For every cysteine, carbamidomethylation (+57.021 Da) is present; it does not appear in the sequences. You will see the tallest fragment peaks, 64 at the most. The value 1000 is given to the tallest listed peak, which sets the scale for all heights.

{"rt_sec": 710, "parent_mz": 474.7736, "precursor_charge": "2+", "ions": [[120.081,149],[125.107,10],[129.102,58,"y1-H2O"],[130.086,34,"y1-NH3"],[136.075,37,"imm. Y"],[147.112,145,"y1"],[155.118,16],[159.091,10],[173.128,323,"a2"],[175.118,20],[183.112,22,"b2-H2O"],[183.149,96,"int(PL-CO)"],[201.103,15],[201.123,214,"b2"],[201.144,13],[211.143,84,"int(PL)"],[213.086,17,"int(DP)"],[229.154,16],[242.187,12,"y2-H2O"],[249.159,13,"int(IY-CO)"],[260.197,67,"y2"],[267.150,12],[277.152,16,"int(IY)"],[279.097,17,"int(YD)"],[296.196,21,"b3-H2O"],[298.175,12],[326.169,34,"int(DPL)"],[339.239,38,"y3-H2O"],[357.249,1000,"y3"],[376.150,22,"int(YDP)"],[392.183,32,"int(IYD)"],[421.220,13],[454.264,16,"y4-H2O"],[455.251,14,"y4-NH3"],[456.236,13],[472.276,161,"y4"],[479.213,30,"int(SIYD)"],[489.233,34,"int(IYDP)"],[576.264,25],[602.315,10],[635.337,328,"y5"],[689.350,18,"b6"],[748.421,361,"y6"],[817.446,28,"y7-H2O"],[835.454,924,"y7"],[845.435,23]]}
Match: ISIYDPLK
Probability correct: 0.99
Precursor error: -0.1 ppm
Explained intensity: 92%
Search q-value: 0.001
Observed mass: 947.533 Da
Stretches of unproven order: none

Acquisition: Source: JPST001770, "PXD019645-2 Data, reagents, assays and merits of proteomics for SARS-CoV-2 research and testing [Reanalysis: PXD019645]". The protease used was trypsin. The spectra were recorded on Orbitrap Fusion Lumos.